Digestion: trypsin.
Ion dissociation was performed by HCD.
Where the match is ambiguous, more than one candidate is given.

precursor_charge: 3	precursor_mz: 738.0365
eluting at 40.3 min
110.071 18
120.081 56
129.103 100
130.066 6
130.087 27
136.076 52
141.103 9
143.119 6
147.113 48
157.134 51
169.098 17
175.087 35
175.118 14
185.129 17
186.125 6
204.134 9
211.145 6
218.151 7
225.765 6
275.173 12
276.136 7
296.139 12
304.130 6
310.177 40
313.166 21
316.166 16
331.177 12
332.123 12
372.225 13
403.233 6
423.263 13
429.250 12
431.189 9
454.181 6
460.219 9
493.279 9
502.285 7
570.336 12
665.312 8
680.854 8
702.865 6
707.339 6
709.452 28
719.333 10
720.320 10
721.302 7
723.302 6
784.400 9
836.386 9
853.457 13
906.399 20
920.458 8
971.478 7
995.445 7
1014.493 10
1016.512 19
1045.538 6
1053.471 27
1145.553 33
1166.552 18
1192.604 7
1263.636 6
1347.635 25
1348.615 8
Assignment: AISTSNAYNDQFRELVQAGK, 90%
Modified residues: none
Molecular formula: C95H150N28O33
Matched intensity: 40%
Bond coverage: 8 of 19
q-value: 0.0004
Precursor neutral mass: 2211.088 Da
Order not fixed by the main ion series: A1-I2, S3-T4, S5-A7, N9-V16
Assigned peaks: 120.081 = immonium F | 129.103 = y1-H2O | 130.087 = y1-NH3 | 136.076 = immonium Y | 147.113 = y1 | 157.134 = a2 | 185.129 = b2 | 186.125 = y2-H2O | 204.134 = y2 | 275.173 = y3 | 403.233 = y4 | 702.865 = y12²⁺ | 784.400 = y13²⁺ | 920.458 = y16²⁺ | 1014.493 = y18²⁺